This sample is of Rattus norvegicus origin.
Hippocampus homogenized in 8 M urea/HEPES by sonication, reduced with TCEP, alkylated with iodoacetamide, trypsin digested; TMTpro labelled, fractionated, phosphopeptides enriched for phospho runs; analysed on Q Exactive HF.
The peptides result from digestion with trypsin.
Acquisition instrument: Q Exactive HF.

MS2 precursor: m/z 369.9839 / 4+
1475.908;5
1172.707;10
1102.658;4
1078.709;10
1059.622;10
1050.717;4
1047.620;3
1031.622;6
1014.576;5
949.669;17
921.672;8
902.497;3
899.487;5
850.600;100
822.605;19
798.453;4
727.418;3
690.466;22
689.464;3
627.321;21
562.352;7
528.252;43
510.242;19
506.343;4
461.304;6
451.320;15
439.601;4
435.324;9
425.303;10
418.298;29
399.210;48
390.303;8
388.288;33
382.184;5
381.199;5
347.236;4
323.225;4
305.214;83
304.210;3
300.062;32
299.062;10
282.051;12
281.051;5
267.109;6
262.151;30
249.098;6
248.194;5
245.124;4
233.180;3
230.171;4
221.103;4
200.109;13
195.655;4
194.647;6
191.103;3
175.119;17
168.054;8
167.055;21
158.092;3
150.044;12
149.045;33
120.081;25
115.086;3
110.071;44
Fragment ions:
y1 +R: 175.12
y2 +S: 262.15
y3 +H: 399.21
y3++: 200.11
y4 +E: 528.25
y5 +V: 627.32
y6 +K[TMTpro]: 1059.62
b1 +[TMTpro]-L: 418.30
b2 +K[TMTpro]: 850.60
b3 +V: 949.67
b4 +E: 1078.71
y1-NH3: 158.09
y2-NH3: 245.12
y3-H2O: 381.20
y3-NH3: 382.18
y3-H2O++: 191.10
y4-H2O: 510.24
a1: 390.30
a2: 822.61
a3: 921.67
a4: 1050.72
internal-EH-H2O: 249.10
internal-EH: 267.11
imm. H: 110.07
intact tag: 305.21
Best hit: [TMTpro]-LK[TMTpro]VEHSR (99%)
Explained intensity: 61%
Bonds covered: 6 of 6
Protein: Ryanodine receptor 2 (Ryr2, B0LPN4)
Species: Rattus norvegicus
Neutral mass: 1475.906 Da
Order not fixed by the main ion series: none